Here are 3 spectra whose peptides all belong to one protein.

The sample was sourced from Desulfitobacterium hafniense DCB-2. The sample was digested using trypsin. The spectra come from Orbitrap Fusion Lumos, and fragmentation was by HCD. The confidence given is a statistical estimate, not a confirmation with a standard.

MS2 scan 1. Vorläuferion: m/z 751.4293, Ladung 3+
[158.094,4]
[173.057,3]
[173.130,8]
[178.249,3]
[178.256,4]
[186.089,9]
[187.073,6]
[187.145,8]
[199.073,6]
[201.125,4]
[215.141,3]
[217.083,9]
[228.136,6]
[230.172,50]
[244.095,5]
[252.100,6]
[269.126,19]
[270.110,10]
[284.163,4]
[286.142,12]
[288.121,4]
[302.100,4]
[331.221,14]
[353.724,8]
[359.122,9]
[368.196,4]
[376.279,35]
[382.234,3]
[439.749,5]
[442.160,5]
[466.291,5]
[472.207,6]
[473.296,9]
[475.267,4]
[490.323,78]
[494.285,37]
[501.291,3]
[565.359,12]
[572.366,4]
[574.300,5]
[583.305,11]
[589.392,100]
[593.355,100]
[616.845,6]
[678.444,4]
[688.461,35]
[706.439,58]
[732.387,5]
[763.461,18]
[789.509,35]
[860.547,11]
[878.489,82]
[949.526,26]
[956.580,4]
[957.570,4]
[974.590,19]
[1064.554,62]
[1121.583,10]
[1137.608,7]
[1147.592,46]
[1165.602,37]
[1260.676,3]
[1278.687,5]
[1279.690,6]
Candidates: {"[TMT6plex]-TYVLGDADTINATVVNK[TMT6plex]": "99%"}
Peak annotations: 158.094 is int. NA-CO; 173.057 is int. GD; 173.130 is int. TV-CO; 186.089 is int. NA; 187.073 is int. DA; 187.145 is int. TI-CO; 199.073 is int. DT-H2O; 201.125 is int. TV; 215.141 is int. TI; 217.083 is int. DT; 228.136 is int. IN; 230.172 is tag ion; 244.095 is int. GDA; 270.110 is int. ADT-H2O; 286.142 is int. LGD; 288.121 is int. ADT; 302.100 is int. DAD; 331.221 is b1; 359.122 is int. GDAD; 376.279 is y1; 466.291 is a2; 473.296 is y2-NH3; 490.323 is y2; 494.285 is b2; 565.359 is a3; 572.366 is y3-NH3; 589.392 is y3; 593.355 is b3; 678.444 is a4; 688.461 is y4; 706.439 is b4; 763.461 is b5; 789.509 is y5; 860.547 is y6; 878.489 is b6; 949.526 is b7; 956.580 is y7-H2O; 957.570 is y7-NH3; 974.590 is y7; 1064.554 is b8; 1137.608 is a9; 1147.592 is b9-H2O; 1165.602 is b9; 1260.676 is b10-H2O; 1278.687 is b10; 1279.690 is b10 isotope

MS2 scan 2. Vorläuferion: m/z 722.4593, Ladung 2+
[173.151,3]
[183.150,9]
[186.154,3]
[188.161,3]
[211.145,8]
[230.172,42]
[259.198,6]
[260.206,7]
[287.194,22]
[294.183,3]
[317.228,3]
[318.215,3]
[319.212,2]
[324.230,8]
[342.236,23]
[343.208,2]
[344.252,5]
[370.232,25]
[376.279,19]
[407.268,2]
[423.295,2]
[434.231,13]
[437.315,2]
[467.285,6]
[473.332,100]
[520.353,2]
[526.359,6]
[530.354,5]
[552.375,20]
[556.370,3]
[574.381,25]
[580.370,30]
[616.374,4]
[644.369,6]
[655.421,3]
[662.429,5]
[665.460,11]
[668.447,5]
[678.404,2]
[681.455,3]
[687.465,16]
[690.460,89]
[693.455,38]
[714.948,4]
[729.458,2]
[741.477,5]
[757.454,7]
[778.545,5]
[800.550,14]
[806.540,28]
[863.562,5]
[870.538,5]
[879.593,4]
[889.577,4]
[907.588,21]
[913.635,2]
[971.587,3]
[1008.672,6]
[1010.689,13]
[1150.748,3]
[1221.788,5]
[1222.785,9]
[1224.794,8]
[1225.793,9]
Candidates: {"[TMT6plex]-GM[Oxidation]PILLTPK[TMT6plex]": "99%"}
Peak annotations: 230.172 is tag ion; 259.198 is a1; 287.194 is b1; 324.230 is int. PIL; 370.232 is b2-CH4SO; 376.279 is y1; 434.231 is b2; 437.315 is int. PILL; 467.285 is b3-CH4SO; 473.332 is y2; 556.370 is y3-H2O; 574.381 is y3; 580.370 is b4-CH4SO; 616.374 is a4; 644.369 is b4; 687.465 is y4; 690.460 is precursor-CH4SO 2+; 693.455 is b5-CH4SO; 729.458 is a5; 757.454 is b5; 800.550 is y5; 806.540 is b6-CH4SO; 870.538 is b6; 907.588 is b7-CH4SO; 913.635 is y6; 971.587 is b7; 1010.689 is y7

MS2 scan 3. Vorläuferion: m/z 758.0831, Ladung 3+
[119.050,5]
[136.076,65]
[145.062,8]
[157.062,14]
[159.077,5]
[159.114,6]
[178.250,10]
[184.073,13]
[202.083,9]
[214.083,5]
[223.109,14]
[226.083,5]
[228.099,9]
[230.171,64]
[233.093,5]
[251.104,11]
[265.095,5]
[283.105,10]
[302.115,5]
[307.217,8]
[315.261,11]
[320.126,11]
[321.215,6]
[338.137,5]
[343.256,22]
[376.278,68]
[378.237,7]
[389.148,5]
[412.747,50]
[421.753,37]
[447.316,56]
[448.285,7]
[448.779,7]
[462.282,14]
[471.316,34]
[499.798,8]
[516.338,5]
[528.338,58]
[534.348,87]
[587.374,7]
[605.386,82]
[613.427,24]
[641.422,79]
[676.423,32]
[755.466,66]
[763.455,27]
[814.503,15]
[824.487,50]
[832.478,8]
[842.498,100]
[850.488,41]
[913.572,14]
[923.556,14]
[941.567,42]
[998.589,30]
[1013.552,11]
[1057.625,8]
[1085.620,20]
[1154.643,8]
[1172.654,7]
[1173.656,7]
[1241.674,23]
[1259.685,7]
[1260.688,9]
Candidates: {"[TMT6plex]-IQGINSVGSSSYSSAASAK[TMT6plex]": "99%"}
Peak annotations: 136.076 is imm. Y; 145.062 is int. GS; 159.077 is int. SA; 184.073 is int. NS-H2O; 202.083 is int. NS; 223.109 is int. SY-CO; 230.171 is tag ion; 233.093 is int. SY-H2O; 251.104 is int. SY; 315.261 is a1; 320.126 is int. SSY-H2O; 338.137 is int. SSY; 343.256 is b1; 376.278 is y1; 447.316 is y2; 471.316 is b2; 516.338 is y3-H2O; 528.338 is b3; 534.348 is y3; 587.374 is y4-H2O; 605.386 is y4; 613.427 is a4; 641.422 is b4; 676.423 is y5; 755.466 is b5; 763.455 is y6; 814.503 is a6; 824.487 is b6-H2O; 832.478 is y7-H2O; 842.498 is b6; 850.488 is y7; 913.572 is a7; 923.556 is b7-H2O; 941.567 is b7; 998.589 is b8; 1013.552 is y8; 1057.625 is a9; 1085.620 is b9; 1154.643 is b10-H2O; 1172.654 is b10; 1173.656 is b10 isotope; 1241.674 is b11-H2O; 1259.685 is b11; 1260.688 is b11 isotope

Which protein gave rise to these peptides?
Putative cell wall binding repeat 2-containing protein (Dhaf_4482, B8FWI5).

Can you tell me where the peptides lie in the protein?
IQGINSVGSSSYSSAASAK (99-117), GMPILLTPK (276-284), TYVLGDADTINATVVNK (302-318).

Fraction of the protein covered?
Coverage = 45/795 residues = 6%.